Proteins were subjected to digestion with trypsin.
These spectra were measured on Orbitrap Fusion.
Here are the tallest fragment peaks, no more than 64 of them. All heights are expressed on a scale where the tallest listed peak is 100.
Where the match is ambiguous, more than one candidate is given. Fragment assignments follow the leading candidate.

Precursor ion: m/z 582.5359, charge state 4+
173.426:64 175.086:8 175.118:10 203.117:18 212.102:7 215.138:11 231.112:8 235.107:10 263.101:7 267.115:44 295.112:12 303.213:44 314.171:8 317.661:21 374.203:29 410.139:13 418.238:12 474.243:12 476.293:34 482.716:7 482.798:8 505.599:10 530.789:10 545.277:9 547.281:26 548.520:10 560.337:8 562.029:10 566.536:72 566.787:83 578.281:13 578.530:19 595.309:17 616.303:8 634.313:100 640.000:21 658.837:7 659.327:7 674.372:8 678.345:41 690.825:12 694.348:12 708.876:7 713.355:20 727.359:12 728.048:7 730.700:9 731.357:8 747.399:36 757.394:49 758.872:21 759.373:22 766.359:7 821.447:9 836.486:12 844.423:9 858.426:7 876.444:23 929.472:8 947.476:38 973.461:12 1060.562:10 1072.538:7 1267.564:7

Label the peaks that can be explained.
175.118 (y1), 303.213 (y2), 418.238 (y3), 547.281 (y4), 634.313 (y5), 317.661 (y5 2+), 747.399 (y6), 374.203 (y6 2+), 876.444 (y7), 947.476 (y8), 474.243 (y8 2+), 1060.562 (y9), 530.789 (y9 2+), 595.309 (y10 2+), 708.876 (y12 2+), 757.394 (y13 2+), 821.447 (y14 2+), 640.000 (y16 3+), 678.345 (y17 3+), 727.359 (y18 3+), 295.112 (b2), 410.139 (b3), 1267.564 (b10), 690.825 (b11 2+), 616.303 (y5-H2O), 858.426 (y7-H2O), 929.472 (y8-H2O), 231.112 (b2-CH4SO), 267.115 (a2), 566.536 (p-CH4SO 4+), 578.281 (p-NH3 4+), 212.102 (int(PN)), 235.107 (int(FD-CO)), 263.101 (int(FD)), 314.171 (int(EIA)), 566.787 (p-CH4SO 4+ iso1), 578.530 (p-NH3 4+ iso1)

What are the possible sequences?
  M(+15.99)FDFEKPNIEIAEISEDKR: almost certain

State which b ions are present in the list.
b2, b3, b10 and b11.

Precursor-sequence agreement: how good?
Error -0.3 ppm vs. calculated m/z 582.5361.

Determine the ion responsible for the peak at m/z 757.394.
The signal at m/z 757.394 corresponds to y13 2+, namely the last 13 residues (PNIEIAEISEDKR), charge 2+.

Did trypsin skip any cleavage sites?
1; cleavage was missed after K18.